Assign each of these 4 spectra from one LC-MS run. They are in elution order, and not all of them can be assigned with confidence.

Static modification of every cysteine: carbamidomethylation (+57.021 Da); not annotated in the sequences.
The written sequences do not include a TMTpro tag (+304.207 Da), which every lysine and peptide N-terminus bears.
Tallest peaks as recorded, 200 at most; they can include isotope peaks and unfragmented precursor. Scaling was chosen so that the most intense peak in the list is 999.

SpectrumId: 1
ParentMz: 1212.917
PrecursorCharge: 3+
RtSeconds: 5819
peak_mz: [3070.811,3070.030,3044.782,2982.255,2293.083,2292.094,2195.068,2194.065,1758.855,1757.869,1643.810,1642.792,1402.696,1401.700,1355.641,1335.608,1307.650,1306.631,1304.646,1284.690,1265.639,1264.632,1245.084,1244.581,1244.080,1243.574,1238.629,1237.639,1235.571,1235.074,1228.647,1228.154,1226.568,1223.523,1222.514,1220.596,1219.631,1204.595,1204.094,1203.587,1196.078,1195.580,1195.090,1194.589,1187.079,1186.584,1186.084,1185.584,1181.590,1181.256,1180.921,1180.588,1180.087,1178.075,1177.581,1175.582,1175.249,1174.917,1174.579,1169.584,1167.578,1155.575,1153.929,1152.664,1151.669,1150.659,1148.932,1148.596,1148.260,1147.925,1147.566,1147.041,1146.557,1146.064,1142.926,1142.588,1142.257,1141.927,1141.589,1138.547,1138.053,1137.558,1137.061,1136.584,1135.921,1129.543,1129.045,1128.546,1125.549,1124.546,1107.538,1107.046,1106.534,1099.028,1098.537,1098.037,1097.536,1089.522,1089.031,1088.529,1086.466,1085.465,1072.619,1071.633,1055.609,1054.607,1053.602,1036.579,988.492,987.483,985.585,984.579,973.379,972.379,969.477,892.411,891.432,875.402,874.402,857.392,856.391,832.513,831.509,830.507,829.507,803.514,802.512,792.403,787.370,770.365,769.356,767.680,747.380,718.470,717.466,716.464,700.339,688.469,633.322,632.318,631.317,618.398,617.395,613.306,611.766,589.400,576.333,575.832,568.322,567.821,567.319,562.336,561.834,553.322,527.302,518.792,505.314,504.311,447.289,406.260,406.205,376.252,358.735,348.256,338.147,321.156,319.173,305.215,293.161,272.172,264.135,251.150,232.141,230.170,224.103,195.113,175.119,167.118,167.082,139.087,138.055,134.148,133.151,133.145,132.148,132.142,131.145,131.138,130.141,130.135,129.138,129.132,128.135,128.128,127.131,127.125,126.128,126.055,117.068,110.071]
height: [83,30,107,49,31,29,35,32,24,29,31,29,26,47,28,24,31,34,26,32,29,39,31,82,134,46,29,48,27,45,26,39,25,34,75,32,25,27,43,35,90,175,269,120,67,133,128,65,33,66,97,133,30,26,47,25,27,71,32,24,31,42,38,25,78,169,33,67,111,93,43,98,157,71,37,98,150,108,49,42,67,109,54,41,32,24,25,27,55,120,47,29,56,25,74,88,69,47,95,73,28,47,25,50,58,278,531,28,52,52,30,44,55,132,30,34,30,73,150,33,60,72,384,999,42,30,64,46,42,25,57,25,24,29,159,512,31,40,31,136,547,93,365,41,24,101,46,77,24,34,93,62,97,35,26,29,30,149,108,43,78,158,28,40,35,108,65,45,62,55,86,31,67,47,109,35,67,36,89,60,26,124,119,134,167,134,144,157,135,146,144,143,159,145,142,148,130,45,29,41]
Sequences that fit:
  AAGLVNPGS[Phospho]PPPPTQQNQYIHISSS[Phospho]PQSSGR (confidence 95%)
Molecular formula: C144[13C]7H241N43[15N]2O55P2
Monoisotopic mass: 3635.7095 Da
Marked peaks: 110.07 imm. H | 126.13 reporter | 127.13 reporter | 127.13 reporter | 128.13 reporter | 128.14 reporter | 129.13 reporter | 129.14 reporter | 130.14 reporter | 130.14 reporter | 131.14 reporter | 131.15 reporter | 132.14 reporter | 132.15 reporter | 133.15 reporter | 133.15 reporter | 134.15 reporter | 167.12 PP-CO internal | 175.12 y1+ | 195.11 PP internal | 232.14 y2+ | 251.15 IH internal | 305.22 intact tag | 319.17 y3+ | 348.26 a1+ | 376.25 b1+ | 406.21 y4+ | 447.29 b2+ | 504.31 b3+ | 505.31 b3+ isotope | 589.40 a4+ | 611.77 y11++ | 613.31 y6-H2O+ | 617.40 b4+ | 618.40 b4+ isotope | 631.32 y6+ | 632.32 y6+ isotope | 633.32 y6+ 2nd isotope | 688.47 a5+ | 700.34 y7-H3PO4+ | 716.46 b5+ | 717.47 b5+ isotope | 718.47 b5+ 2nd isotope | 787.37 y8-H3PO4+ | 802.51 a6+ | 803.51 a6+ isotope | 830.51 b6+ | 831.51 b6+ isotope | 832.51 b6+ 2nd isotope | 874.40 y9-H3PO4+ | 875.40 y9-H3PO4+ isotope | 972.38 y9+ | 973.38 y9+ isotope | 984.58 b8+ | 985.59 b8+ isotope | 987.48 y10-H3PO4+ | 988.49 y10-H3PO4+ isotope | 1053.60 b9-H3PO4+ | 1054.61 b9-H3PO4+ isotope | 1055.61 b9-H3PO4+ 2nd isotope | 1085.47 y10+ | 1086.47 y10+ isotope | 1097.54 y20-H3PO4++ | 1098.04 y20-H3PO4++ isotope | 1098.54 y20-H3PO4++ 2nd isotope | 1124.55 y11-H3PO4+ | 1125.55 y11-H3PO4+ isotope | 1146.06 y21-H3PO4++ | 1146.56 y21-H3PO4++ isotope | 1150.66 b10-H3PO4+ | 1151.67 b10-H3PO4+ isotope | 1152.66 b10-H3PO4+ 2nd isotope | 1194.59 y22-H3PO4++ | 1195.09 y22-H3PO4++ isotope | 1222.51 y11+ | 1223.52 y11+ isotope | 1235.07 y22-NH3++ | 1235.57 y22-NH3++ isotope | 1237.64 y12-H3PO4+ | 1243.57 y22++ | 1244.08 y22++ isotope | 1244.58 y22++ 2nd isotope | 1245.08 y22++ 3rd isotope | 1335.61 y12+ | 1642.79 y15-H3PO4+ | 1643.81 y15-H3PO4+ isotope | 2194.07 y20-H3PO4+ | 2195.07 y20-H3PO4+ isotope

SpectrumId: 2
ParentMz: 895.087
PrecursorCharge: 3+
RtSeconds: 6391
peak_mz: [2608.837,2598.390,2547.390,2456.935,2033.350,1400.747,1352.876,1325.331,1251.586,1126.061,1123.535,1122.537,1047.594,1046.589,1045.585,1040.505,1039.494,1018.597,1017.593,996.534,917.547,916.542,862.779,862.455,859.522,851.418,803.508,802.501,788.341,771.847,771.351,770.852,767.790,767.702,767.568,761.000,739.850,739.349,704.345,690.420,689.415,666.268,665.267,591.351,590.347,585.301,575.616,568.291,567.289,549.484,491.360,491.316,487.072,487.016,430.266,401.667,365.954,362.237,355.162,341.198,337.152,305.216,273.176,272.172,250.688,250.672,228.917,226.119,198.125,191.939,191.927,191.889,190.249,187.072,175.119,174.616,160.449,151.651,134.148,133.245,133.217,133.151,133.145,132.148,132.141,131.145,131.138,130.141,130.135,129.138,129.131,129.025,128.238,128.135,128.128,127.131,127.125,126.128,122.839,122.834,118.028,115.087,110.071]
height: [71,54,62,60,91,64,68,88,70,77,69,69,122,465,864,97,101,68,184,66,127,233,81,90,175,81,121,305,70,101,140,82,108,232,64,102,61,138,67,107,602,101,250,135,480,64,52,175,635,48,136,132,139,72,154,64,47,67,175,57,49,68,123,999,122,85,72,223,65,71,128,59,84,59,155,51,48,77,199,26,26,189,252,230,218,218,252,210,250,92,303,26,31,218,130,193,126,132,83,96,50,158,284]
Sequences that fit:
  GLDVLGGEPQEM[Oxidation]STFHPES[Phospho]PR (confidence 99%)
Molecular formula: C106[13C]7H177N28[15N]2O41PS
Monoisotopic mass: 2682.2321 Da
Marked peaks: 110.07 imm. H | 126.13 reporter | 127.13 reporter | 127.13 reporter | 128.13 reporter | 128.14 reporter | 129.13 reporter | 129.14 reporter | 130.14 reporter | 130.14 reporter | 131.14 reporter | 131.15 reporter | 132.14 reporter | 132.15 reporter | 133.15 reporter | 133.15 reporter | 134.15 reporter | 175.12 y1+ | 187.07 GE internal | 198.13 PQ-CO internal | 226.12 PQ internal | 272.17 y2+ | 273.18 y2+ isotope | 305.22 intact tag | 337.15 EPQ-H2O internal | 355.16 EPQ internal | 362.24 b1+ | 401.67 y6++ | 567.29 y5-H3PO4+ | 568.29 y5-H3PO4+ isotope | 590.35 b3+ | 591.35 b3+ isotope | 665.27 y5+ | 666.27 y5+ isotope | 689.42 b4+ | 690.42 b4+ isotope | 704.35 y6-H3PO4+ | 770.85 y13-H3PO4++ | 771.35 y13-H3PO4++ isotope | 771.85 y13-H3PO4++ 2nd isotope | 802.50 b5+ | 803.51 b5+ isotope | 851.42 y7-H3PO4+ | 859.52 b6+ | 916.54 b7+ | 917.55 b7+ isotope | 1017.59 a8+ | 1018.60 a8+ isotope | 1039.49 y9-H3PO4+ | 1040.51 y9-H3PO4+ isotope | 1045.59 b8+ | 1046.59 b8+ isotope | 1047.59 b8+ 2nd isotope

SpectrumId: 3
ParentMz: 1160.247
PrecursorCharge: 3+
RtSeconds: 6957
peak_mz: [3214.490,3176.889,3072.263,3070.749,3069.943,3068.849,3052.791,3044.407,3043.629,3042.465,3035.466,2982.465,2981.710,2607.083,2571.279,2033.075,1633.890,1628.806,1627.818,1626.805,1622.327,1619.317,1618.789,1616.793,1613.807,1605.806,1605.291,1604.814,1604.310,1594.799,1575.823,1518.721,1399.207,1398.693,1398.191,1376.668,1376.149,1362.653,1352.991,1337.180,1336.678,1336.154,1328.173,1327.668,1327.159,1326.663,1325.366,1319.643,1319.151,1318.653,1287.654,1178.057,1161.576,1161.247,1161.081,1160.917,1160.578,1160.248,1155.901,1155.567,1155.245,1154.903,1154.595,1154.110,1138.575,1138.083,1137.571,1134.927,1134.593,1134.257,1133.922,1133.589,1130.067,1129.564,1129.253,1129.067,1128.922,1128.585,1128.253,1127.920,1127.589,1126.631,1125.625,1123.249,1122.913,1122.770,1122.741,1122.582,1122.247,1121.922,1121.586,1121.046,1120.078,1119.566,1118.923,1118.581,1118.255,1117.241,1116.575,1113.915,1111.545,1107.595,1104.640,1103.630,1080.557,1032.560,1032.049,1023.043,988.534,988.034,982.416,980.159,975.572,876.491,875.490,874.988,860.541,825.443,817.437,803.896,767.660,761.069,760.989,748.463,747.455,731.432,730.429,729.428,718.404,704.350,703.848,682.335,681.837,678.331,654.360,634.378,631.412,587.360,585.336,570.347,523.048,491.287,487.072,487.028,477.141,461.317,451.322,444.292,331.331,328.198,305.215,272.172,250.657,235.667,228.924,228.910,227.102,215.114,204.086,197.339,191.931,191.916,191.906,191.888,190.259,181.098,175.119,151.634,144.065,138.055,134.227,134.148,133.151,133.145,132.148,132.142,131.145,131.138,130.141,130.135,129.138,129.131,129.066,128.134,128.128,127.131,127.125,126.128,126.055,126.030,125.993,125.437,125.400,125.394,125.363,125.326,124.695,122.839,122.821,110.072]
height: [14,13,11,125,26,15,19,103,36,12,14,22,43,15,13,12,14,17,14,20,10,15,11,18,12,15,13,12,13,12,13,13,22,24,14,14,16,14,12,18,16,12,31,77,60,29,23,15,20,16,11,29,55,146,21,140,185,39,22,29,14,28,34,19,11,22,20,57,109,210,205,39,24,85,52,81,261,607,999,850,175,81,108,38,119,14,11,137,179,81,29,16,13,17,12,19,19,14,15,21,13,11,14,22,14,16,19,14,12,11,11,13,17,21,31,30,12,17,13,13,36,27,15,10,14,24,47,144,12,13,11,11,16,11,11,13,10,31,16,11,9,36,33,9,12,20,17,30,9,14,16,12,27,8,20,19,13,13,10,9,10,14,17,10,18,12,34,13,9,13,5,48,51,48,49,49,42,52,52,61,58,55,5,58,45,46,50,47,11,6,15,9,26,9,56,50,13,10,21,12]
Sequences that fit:
  RGSMNNEMLS[Phospho]PEVGPVRDPLADGVEVLGR (confidence 60%)
  RGS[Phospho]MNNEMLSPEVGPVRDPLADGVEVLGR (confidence 30%)
The doubt is over which residue is modified.
Marked peaks (top candidate): 126.13 reporter | 127.13 reporter | 127.13 reporter | 128.13 reporter | 128.13 reporter | 129.13 reporter | 129.14 reporter | 130.14 reporter | 130.14 reporter | 131.14 reporter | 131.15 reporter | 132.14 reporter | 132.15 reporter | 133.15 reporter | 133.15 reporter | 134.15 reporter | 175.12 y1+ | 215.11 y2-NH3+ | 305.22 intact tag | 328.20 y3-NH3+ | 444.29 y4+ | 461.32 b1+ | 587.36 b3-H2O+ | 703.85 b10-H3PO4++ | 704.35 b10-H3PO4++ isotope | 718.40 b4-H2O+ | 729.43 y7+ | 730.43 y7+ isotope | 731.43 y7+ 2nd isotope | 825.44 y16++ | 874.99 y17++ | 875.49 y17++ isotope | 988.03 y19++ | 988.53 y19++ isotope | 1119.57 y21-NH3++ | 1120.08 y21-NH3++ isotope | 1125.63 y11+ | 1126.63 y11+ isotope | 1127.59 precursor-H3PO4+++ | 1160.25 precursor+++ | 1326.66 b22-H3PO4++ | 1327.16 b22-H3PO4++ isotope | 1327.67 b22-H3PO4++ 2nd isotope | 1328.17 b22-H3PO4++ 3rd isotope | 3035.47 b25+

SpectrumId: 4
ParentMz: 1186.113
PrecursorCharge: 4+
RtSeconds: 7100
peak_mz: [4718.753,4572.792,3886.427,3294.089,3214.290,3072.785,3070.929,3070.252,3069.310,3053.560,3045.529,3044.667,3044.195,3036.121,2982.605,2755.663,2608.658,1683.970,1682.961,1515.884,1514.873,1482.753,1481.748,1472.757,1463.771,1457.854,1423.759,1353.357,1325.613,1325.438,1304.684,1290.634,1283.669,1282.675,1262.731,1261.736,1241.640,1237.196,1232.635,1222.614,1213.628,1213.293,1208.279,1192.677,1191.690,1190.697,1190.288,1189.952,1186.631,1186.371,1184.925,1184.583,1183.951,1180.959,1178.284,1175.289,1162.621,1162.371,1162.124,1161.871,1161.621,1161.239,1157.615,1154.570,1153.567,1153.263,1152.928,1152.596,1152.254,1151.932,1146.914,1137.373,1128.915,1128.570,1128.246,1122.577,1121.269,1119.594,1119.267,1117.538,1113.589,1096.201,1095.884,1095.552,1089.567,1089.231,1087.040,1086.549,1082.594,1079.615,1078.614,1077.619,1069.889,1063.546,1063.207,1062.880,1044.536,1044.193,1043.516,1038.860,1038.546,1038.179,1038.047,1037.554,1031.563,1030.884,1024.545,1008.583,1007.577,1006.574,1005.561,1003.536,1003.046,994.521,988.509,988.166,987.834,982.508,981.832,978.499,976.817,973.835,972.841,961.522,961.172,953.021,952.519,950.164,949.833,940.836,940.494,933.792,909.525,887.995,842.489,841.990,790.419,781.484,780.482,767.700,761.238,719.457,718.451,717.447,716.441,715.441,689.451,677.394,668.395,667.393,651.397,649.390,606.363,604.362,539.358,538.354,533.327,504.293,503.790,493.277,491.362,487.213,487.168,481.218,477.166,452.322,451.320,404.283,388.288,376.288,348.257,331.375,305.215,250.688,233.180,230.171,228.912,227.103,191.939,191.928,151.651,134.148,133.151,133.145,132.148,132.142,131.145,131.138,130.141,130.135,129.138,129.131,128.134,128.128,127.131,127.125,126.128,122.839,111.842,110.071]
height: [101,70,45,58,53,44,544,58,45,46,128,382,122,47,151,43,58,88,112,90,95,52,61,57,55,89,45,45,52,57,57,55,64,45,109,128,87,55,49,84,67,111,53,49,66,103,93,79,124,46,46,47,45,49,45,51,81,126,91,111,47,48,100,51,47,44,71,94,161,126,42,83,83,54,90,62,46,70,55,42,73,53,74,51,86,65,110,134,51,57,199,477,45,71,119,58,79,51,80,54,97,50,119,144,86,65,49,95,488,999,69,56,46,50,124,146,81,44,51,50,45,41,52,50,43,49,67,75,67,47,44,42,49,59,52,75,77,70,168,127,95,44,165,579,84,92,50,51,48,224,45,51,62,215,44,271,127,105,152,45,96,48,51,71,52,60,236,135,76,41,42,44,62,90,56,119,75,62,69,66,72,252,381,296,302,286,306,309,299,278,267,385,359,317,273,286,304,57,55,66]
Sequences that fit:
  VEAIPNS[Phospho]KSEEETS[Phospho]PLVTHQNPAGPVAIAPELESK (confidence 80%)
  VEAIPNSKS[Phospho]EEETS[Phospho]PLVTHQNPAGPVAIAPELESK (confidence 10%)
  VEAIPNS[Phospho]KSEEET[Phospho]SPLVTHQNPAGPVAIAPELESK (confidence 5%)
The doubt is over which residue is modified.
Marked peaks (top candidate): 110.07 imm. H | 126.13 reporter | 127.13 reporter | 127.13 reporter | 128.13 reporter | 128.13 reporter | 129.13 reporter | 129.14 reporter | 130.14 reporter | 130.14 reporter | 131.14 reporter | 131.15 reporter | 132.14 reporter | 132.15 reporter | 133.15 reporter | 133.15 reporter | 134.15 reporter | 227.10 PE internal | 305.22 intact tag | 376.29 a1+ | 404.28 b1+ | 451.32 y1+ | 452.32 y1+ isotope | 481.22 THQN internal | 493.28 PAGPVA internal | 503.79 y6++ | 504.29 y6++ isotope | 533.33 b2+ | 538.35 y2+ | 539.36 y2+ isotope | 604.36 b3+ | 649.39 y3-H2O+ | 667.39 y3+ | 668.40 y3+ isotope | 689.45 a4+ | 715.44 b8-H3PO4++ | 717.45 b4+ | 718.45 b4+ isotope | 719.46 b4+ 2nd isotope | 780.48 y4+ | 781.48 y4+ isotope | 841.99 y14++ | 842.49 y14++ isotope | 888.00 b11-H3PO4++ | 909.53 y5+ | 952.52 b12-H3PO4++ | 953.02 b12-H3PO4++ isotope | 1003.05 b13-H3PO4++ | 1006.57 y6+ | 1007.58 y6+ isotope | 1008.58 y6+ 2nd isotope | 1031.56 y17++ | 1043.52 b13-NH3++ | 1077.62 y7+ | 1078.61 y7+ isotope | 1079.62 y7+ 2nd isotope | 1086.55 b14-H3PO4++ | 1095.55 b7+ | 1161.62 precursor-H3PO4++++ | 1161.87 precursor-H3PO4++++ isotope | 1162.12 precursor-H3PO4++++ 2nd isotope | 1162.37 precursor-H3PO4++++ 3rd isotope | 1190.70 y8+ | 1261.74 y9+ | 1262.73 y9+ isotope | 1457.85 y11+ | 1514.87 y12+ | 1515.88 y12+ isotope | 1682.96 y14+ | 1683.97 y14+ isotope

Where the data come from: Organism(s): Mus musculus. Sample details: material: whole brain; time: postnatal day 21; extract: phosphopeptide immunoaffinity enrichment. The peptides result from digestion with trypsin. Setup: Orbitrap Fusion, HCD.